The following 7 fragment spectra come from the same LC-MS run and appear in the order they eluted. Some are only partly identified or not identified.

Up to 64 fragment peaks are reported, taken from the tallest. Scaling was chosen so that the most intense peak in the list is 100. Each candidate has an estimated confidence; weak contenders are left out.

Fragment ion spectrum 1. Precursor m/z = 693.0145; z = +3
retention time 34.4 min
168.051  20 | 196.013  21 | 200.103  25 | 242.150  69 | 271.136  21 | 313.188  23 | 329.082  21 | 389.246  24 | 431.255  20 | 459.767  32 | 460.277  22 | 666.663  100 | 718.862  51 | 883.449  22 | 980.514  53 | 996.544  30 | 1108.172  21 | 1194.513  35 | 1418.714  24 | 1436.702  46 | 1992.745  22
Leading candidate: LQAAGAEPSGNTPAQH[Oxidation]AAEIK
Confidence: 30%
Other contenders: LQAAGAEPSGNTP[Oxidation]AQHAAEIK, 5%
Same sequence; the site is what is uncertain.
Annotation, assuming the first:
168.051  20 <unassigned> | 196.013  21 <unassigned> | 200.103  25 <int QA> | 242.150  69 <b2> | 271.136  21 <unassigned> | 313.188  23 <b3> | 329.082  21 <unassigned> | 389.246  24 <y3> | 431.255  20 <unassigned> | 459.767  32 <unassigned> | 460.277  22 <y4> | 666.663  100 <unassigned> | 718.862  51 <y14^2> | 883.449  22 <y8> | 980.514  53 <y9> | 996.544  30 <unassigned> | 1108.172  21 <unassigned> | 1194.513  35 <unassigned> | 1418.714  24 <y14-H2O> | 1436.702  46 <y14> | 1992.745  22 <unassigned>

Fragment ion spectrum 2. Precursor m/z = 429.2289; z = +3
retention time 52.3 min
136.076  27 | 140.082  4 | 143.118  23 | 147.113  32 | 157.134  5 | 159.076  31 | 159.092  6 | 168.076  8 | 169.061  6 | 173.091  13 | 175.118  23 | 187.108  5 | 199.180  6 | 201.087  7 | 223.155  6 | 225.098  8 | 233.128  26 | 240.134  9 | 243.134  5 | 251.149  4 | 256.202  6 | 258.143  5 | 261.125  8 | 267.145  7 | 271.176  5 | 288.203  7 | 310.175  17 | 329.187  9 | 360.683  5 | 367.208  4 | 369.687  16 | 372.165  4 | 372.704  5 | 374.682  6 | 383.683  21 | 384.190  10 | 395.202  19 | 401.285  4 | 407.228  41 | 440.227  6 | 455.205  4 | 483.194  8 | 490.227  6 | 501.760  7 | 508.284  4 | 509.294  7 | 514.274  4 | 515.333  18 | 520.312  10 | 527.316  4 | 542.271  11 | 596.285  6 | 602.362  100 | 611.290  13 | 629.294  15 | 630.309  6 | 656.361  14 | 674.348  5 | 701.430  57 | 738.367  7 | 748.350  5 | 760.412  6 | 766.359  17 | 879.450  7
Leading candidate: QGVQFS[Dehydrated]HIPYK
Confidence: 70%
Other contenders: n/a
Annotation:
136.076  27 <imm. Y> | 140.082  4 <unassigned> | 143.118  23 <unassigned> | 147.113  32 <y1> | 157.134  5 <unassigned> | 159.076  31 <unassigned> | 159.092  6 <unassigned> | 168.076  8 <b2-H2O> | 169.061  6 <b2-NH3> | 173.091  13 <unassigned> | 175.118  23 <unassigned> | 187.108  5 <unassigned> | 199.180  6 <unassigned> | 201.087  7 <unassigned> | 223.155  6 <unassigned> | 225.098  8 <unassigned> | 233.128  26 <unassigned> | 240.134  9 <unassigned> | 243.134  5 <unassigned> | 251.149  4 <unassigned> | 256.202  6 <unassigned> | 258.143  5 <unassigned> | 261.125  8 <unassigned> | 267.145  7 <b3-H2O> | 271.176  5 <unassigned> | 288.203  7 <unassigned> | 310.175  17 <y2> | 329.187  9 <y5^2> | 360.683  5 <unassigned> | 367.208  4 <unassigned> | 369.687  16 <unassigned> | 372.165  4 <unassigned> | 372.704  5 <unassigned> | 374.682  6 <b7-H2O^2> | 383.683  21 <b7^2> | 384.190  10 <unassigned> | 395.202  19 <b4-H2O> | 401.285  4 <unassigned> | 407.228  41 <y3> | 440.227  6 <b8^2> | 455.205  4 <unassigned> | 483.194  8 <unassigned> | 490.227  6 <unassigned> | 501.760  7 <unassigned> | 508.284  4 <unassigned> | 509.294  7 <unassigned> | 514.274  4 <unassigned> | 515.333  18 <unassigned> | 520.312  10 <y4> | 527.316  4 <unassigned> | 542.271  11 <b5-H2O> | 596.285  6 <unassigned> | 602.362  100 <unassigned> | 611.290  13 <b6-H2O> | 629.294  15 <b6> | 630.309  6 <unassigned> | 656.361  14 <unassigned> | 674.348  5 <unassigned> | 701.430  57 <unassigned> | 738.367  7 <a7> | 748.350  5 <b7-H2O> | 760.412  6 <unassigned> | 766.359  17 <b7> | 879.450  7 <b8>

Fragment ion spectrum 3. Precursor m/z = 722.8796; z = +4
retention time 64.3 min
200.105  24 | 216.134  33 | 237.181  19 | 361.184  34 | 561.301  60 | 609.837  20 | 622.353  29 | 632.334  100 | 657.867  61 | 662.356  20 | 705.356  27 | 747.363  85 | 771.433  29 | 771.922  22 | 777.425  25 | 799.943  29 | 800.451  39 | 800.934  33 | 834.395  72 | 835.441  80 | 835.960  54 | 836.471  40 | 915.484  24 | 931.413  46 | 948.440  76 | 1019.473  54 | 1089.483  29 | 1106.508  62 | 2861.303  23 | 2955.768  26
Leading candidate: LSKPTTTSK[Carbamidomethyl]EIAQVGAISANSDASIGER
Confidence: 15%
Other contenders: LSK[Carbamidomethyl]PTTTSKEIAQVGAISANSDASIGER, 15%
Same sequence; the site is what is uncertain.
Annotation, assuming the first:
200.105  24 <int AQ> | 216.134  33 <int SK> | 237.181  19 <unassigned> | 361.184  34 <y3> | 561.301  60 <y5> | 609.837  20 <unassigned> | 622.353  29 <b11^2> | 632.334  100 <y6> | 657.867  61 <b12^2> | 662.356  20 <unassigned> | 705.356  27 <unassigned> | 747.363  85 <y7> | 771.433  29 <b14^2> | 771.922  22 <unassigned> | 777.425  25 <unassigned> | 799.943  29 <b15^2> | 800.451  39 <b15^2 isotope> | 800.934  33 <unassigned> | 834.395  72 <y8> | 835.441  80 <unassigned> | 835.960  54 <unassigned> | 836.471  40 <unassigned> | 915.484  24 <unassigned> | 931.413  46 <y9-NH3> | 948.440  76 <y9> | 1019.473  54 <y10> | 1089.483  29 <y11-NH3> | 1106.508  62 <y11> | 2861.303  23 <unassigned> | 2955.768  26 <unassigned>

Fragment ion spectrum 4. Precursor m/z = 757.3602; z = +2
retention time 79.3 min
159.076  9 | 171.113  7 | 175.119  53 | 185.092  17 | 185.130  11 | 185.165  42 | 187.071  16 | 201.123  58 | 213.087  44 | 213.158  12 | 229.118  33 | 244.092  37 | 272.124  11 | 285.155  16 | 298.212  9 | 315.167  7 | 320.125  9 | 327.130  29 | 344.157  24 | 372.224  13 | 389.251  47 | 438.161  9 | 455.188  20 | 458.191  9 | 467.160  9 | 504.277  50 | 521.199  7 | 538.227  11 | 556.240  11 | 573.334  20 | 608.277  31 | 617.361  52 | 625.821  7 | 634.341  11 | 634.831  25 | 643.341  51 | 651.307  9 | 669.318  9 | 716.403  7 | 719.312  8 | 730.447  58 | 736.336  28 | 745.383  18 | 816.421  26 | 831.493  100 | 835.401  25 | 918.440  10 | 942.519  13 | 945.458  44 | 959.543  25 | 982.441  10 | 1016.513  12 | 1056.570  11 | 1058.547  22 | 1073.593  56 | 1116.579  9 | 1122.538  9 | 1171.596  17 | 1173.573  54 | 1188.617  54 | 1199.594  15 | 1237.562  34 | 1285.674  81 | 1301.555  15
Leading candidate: VIN[Deamidated]GFM[Oxidation]VQGGGFDR
Confidence: 80%
Other contenders: n/a
Annotation:
159.076  9 <unassigned> | 171.113  7 <unassigned> | 175.119  53 <y1> | 185.092  17 <unassigned> | 185.130  11 <unassigned> | 185.165  42 <a2> | 187.071  16 <unassigned> | 201.123  58 <unassigned> | 213.087  44 <unassigned> | 213.158  12 <b2> | 229.118  33 <unassigned> | 244.092  37 <unassigned> | 272.124  11 <unassigned> | 285.155  16 <unassigned> | 298.212  9 <unassigned> | 315.167  7 <unassigned> | 320.125  9 <unassigned> | 327.130  29 <unassigned> | 344.157  24 <unassigned> | 372.224  13 <unassigned> | 389.251  47 <unassigned> | 438.161  9 <unassigned> | 455.188  20 <unassigned> | 458.191  9 <unassigned> | 467.160  9 <unassigned> | 504.277  50 <unassigned> | 521.199  7 <unassigned> | 538.227  11 <unassigned> | 556.240  11 <unassigned> | 573.334  20 <unassigned> | 608.277  31 <y6> | 617.361  52 <unassigned> | 625.821  7 <unassigned> | 634.341  11 <unassigned> | 634.831  25 <unassigned> | 643.341  51 <unassigned> | 651.307  9 <unassigned> | 669.318  9 <unassigned> | 716.403  7 <unassigned> | 719.312  8 <y7-NH3> | 730.447  58 <unassigned> | 736.336  28 <y7> | 745.383  18 <unassigned> | 816.421  26 <unassigned> | 831.493  100 <unassigned> | 835.401  25 <y8> | 918.440  10 <y9-CH4SO> | 942.519  13 <unassigned> | 945.458  44 <unassigned> | 959.543  25 <unassigned> | 982.441  10 <y9> | 1016.513  12 <unassigned> | 1056.570  11 <unassigned> | 1058.547  22 <unassigned> | 1073.593  56 <unassigned> | 1116.579  9 <unassigned> | 1122.538  9 <unassigned> | 1171.596  17 <unassigned> | 1173.573  54 <unassigned> | 1188.617  54 <unassigned> | 1199.594  15 <unassigned> | 1237.562  34 <y12-CH4SO> | 1285.674  81 <unassigned> | 1301.555  15 <y12>

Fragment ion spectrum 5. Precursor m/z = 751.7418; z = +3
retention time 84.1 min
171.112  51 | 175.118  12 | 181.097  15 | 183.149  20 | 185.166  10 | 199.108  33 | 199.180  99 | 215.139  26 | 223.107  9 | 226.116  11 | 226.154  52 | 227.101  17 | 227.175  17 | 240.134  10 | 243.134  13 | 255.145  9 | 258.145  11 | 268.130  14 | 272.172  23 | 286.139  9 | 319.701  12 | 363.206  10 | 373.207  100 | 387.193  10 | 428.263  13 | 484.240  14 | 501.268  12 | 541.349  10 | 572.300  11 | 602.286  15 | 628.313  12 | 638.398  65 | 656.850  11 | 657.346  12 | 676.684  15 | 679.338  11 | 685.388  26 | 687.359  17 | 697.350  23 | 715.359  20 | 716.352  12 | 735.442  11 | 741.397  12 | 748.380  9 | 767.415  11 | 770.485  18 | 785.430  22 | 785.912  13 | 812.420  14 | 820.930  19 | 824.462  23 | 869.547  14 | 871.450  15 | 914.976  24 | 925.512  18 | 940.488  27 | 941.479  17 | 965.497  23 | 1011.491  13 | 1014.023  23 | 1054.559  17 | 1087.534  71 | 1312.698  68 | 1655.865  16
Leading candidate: LLPTSTAGSLPKPSW[Dioxidation]LAQPEK
Confidence: 85%
Other contenders: n/a
Matched intensity: 59%; Cleavages seen: 12 of 20; Protein: 5-methyltetrahydropteroyltriglutamate-homocysteine methyltransferase (metE, Q1LD42); Taxon: Cupriavidus metallidurans; Order taken from the database: G8-L10, P11-K12, P13-W15, P19-K21
Annotation:
171.112  51 <int PT-CO> | 175.118  12 <unassigned> | 181.097  15 <int PT-H2O> | 183.149  20 <unassigned> | 185.166  10 <unassigned> | 199.108  33 <int PT> | 199.180  99 <a2> | 215.139  26 <unassigned> | 223.107  9 <unassigned> | 226.116  11 <int QP> | 226.154  52 <int PK> | 227.101  17 <int PE> | 227.175  17 <b2> | 240.134  10 <unassigned> | 243.134  13 <unassigned> | 255.145  9 <unassigned> | 258.145  11 <y2-H2O> | 268.130  14 <int PTS-H2O> | 272.172  23 <unassigned> | 286.139  9 <int PTS> | 319.701  12 <unassigned> | 363.206  10 <unassigned> | 373.207  100 <y3> | 387.193  10 <unassigned> | 428.263  13 <unassigned> | 484.240  14 <y4-NH3> | 501.268  12 <y4> | 541.349  10 <unassigned> | 572.300  11 <y5> | 602.286  15 <unassigned> | 628.313  12 <unassigned> | 638.398  65 <unassigned> | 656.850  11 <y11^2> | 657.346  12 <y11^2 isotope> | 676.684  15 <unassigned> | 679.338  11 <unassigned> | 685.388  26 <y6> | 687.359  17 <unassigned> | 697.350  23 <unassigned> | 715.359  20 <unassigned> | 716.352  12 <unassigned> | 735.442  11 <unassigned> | 741.397  12 <int PKPSW[Dioxidation]L> | 748.380  9 <y13-NH3^2> | 767.415  11 <unassigned> | 770.485  18 <unassigned> | 785.430  22 <y14^2> | 785.912  13 <unassigned> | 812.420  14 <y15-NH3^2> | 820.930  19 <y15^2> | 824.462  23 <unassigned> | 869.547  14 <unassigned> | 871.450  15 <y16^2> | 914.976  24 <y17^2> | 925.512  18 <unassigned> | 940.488  27 <unassigned> | 941.479  17 <unassigned> | 965.497  23 <y18^2> | 1011.491  13 <unassigned> | 1014.023  23 <y19^2> | 1054.559  17 <unassigned> | 1087.534  71 <y9> | 1312.698  68 <y11> | 1655.865  16 <unassigned>

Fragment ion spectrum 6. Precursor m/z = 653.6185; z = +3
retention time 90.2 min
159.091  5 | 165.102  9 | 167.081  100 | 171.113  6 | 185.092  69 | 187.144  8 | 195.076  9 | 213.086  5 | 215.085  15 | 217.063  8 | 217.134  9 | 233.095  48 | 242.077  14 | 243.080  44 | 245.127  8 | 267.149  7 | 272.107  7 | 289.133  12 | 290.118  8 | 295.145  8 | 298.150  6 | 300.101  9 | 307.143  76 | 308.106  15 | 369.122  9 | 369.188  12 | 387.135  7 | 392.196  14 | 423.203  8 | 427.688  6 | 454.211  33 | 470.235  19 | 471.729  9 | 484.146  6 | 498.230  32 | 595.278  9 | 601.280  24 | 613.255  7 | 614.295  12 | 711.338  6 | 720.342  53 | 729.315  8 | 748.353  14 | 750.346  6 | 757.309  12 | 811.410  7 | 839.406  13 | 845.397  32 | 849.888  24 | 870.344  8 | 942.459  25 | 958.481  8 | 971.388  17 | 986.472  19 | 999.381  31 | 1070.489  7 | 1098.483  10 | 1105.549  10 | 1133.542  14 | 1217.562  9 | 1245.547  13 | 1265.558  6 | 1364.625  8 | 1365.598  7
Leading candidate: EMGSDPDREPPFFFC[Carbamidomethyl]K
Confidence: 99%
Other contenders: n/a
Matched intensity: 61%; Cleavages seen: 9 of 15; Protein: Probable 2-keto-4-pentenoate hydratase / 2-oxohepta-3-ene-1,7-dioic acid hydratase (Catechol pathway) oxidoreductase protein (Rmet_0279, Q1LRR1); Taxon: Cupriavidus metallidurans; Order taken from the database: E1-M2, G3-D5, P6-D7, R8-E9, C15-K16
Annotation:
159.091  5 <unassigned> | 165.102  9 <unassigned> | 167.081  100 <unassigned> | 171.113  6 <unassigned> | 185.092  69 <int DP-CO> | 187.144  8 <unassigned> | 195.076  9 <unassigned> | 213.086  5 <int DP> | 215.085  15 <unassigned> | 217.063  8 <unassigned> | 217.134  9 <int PF-CO> | 233.095  48 <a2> | 242.077  14 <unassigned> | 243.080  44 <b2-H2O> | 245.127  8 <int PF> | 267.149  7 <int FF-CO> | 272.107  7 <unassigned> | 289.133  12 <y2-H2O> | 290.118  8 <a3> | 295.145  8 <int FF> | 298.150  6 <unassigned> | 300.101  9 <b3-H2O> | 307.143  76 <y2> | 308.106  15 <int FC[Carbamidomethyl]> | 369.122  9 <unassigned> | 369.188  12 <int PDR> | 387.135  7 <b4-H2O> | 392.196  14 <int PFF> | 423.203  8 <y6^2> | 427.688  6 <unassigned> | 454.211  33 <y3> | 470.235  19 <unassigned> | 471.729  9 <y7^2> | 484.146  6 <unassigned> | 498.230  32 <int PDRE> | 595.278  9 <unassigned> | 601.280  24 <y4> | 613.255  7 <unassigned> | 614.295  12 <y9^2> | 711.338  6 <y11-H2O^2> | 720.342  53 <y11^2> | 729.315  8 <unassigned> | 748.353  14 <y5> | 750.346  6 <unassigned> | 757.309  12 <unassigned> | 811.410  7 <unassigned> | 839.406  13 <unassigned> | 845.397  32 <y6> | 849.888  24 <y14^2> | 870.344  8 <b8-H2O> | 942.459  25 <y7> | 958.481  8 <unassigned> | 971.388  17 <unassigned> | 986.472  19 <unassigned> | 999.381  31 <b9-H2O> | 1070.489  7 <unassigned> | 1098.483  10 <unassigned> | 1105.549  10 <unassigned> | 1133.542  14 <unassigned> | 1217.562  9 <unassigned> | 1245.547  13 <unassigned> | 1265.558  6 <unassigned> | 1364.625  8 <unassigned> | 1365.598  7 <unassigned>

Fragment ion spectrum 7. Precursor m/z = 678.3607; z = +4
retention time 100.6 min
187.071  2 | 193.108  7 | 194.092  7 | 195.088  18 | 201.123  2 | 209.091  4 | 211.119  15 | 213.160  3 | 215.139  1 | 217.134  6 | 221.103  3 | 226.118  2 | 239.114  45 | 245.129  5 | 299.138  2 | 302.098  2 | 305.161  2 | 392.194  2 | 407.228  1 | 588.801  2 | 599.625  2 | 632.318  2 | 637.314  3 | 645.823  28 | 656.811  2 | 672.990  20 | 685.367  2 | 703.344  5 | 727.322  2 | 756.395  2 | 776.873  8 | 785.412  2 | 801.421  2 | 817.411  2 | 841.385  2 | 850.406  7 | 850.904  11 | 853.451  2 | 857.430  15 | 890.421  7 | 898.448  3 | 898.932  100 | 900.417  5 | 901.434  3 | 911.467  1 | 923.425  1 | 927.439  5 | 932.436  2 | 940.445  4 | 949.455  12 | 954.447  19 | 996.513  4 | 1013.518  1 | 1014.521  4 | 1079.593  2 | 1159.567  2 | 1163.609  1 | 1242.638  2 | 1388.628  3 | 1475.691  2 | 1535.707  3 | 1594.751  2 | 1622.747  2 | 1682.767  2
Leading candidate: VIYYVGPVDPVRDEVVGPAGPT[Dehydrated]TATR
Confidence: 10%
Other contenders: VIYYVGPVDPVRDEVVGPAGPTT[Dehydrated]ATR, 10%; VIYYVGPVDPVRDEVVGPAGPTTAT[Dehydrated]R, 10%
Same sequence; the site is what is uncertain.
Annotation, assuming the first:
187.071  2 <unassigned> | 193.108  7 <unassigned> | 194.092  7 <unassigned> | 195.088  18 <unassigned> | 201.123  2 <unassigned> | 209.091  4 <unassigned> | 211.119  15 <unassigned> | 213.160  3 <b2> | 215.139  1 <unassigned> | 217.134  6 <unassigned> | 221.103  3 <unassigned> | 226.118  2 <unassigned> | 239.114  45 <unassigned> | 245.129  5 <unassigned> | 299.138  2 <unassigned> | 302.098  2 <unassigned> | 305.161  2 <unassigned> | 392.194  2 <unassigned> | 407.228  1 <unassigned> | 588.801  2 <unassigned> | 599.625  2 <unassigned> | 632.318  2 <unassigned> | 637.314  3 <unassigned> | 645.823  28 <unassigned> | 656.811  2 <unassigned> | 672.990  20 <unassigned> | 685.367  2 <y7> | 703.344  5 <unassigned> | 727.322  2 <unassigned> | 756.395  2 <y8> | 776.873  8 <unassigned> | 785.412  2 <unassigned> | 801.421  2 <unassigned> | 817.411  2 <unassigned> | 841.385  2 <unassigned> | 850.406  7 <unassigned> | 850.904  11 <unassigned> | 853.451  2 <y9> | 857.430  15 <unassigned> | 890.421  7 <unassigned> | 898.448  3 <unassigned> | 898.932  100 <unassigned> | 900.417  5 <unassigned> | 901.434  3 <unassigned> | 911.467  1 <unassigned> | 923.425  1 <unassigned> | 927.439  5 <unassigned> | 932.436  2 <unassigned> | 940.445  4 <unassigned> | 949.455  12 <unassigned> | 954.447  19 <unassigned> | 996.513  4 <unassigned> | 1013.518  1 <b19^2> | 1014.521  4 <unassigned> | 1079.593  2 <unassigned> | 1159.567  2 <unassigned> | 1163.609  1 <unassigned> | 1242.638  2 <unassigned> | 1388.628  3 <unassigned> | 1475.691  2 <unassigned> | 1535.707  3 <unassigned> | 1594.751  2 <unassigned> | 1622.747  2 <unassigned> | 1682.767  2 <unassigned>

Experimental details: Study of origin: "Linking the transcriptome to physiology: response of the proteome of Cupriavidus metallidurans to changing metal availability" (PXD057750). The sample derives from Cupriavidus metallidurans CH34. The sample: medium: Tris-buffered mineral salt medium with sodium gluconate. Digestion: trypsin. Setup: Orbitrap Exploris 480, HCD.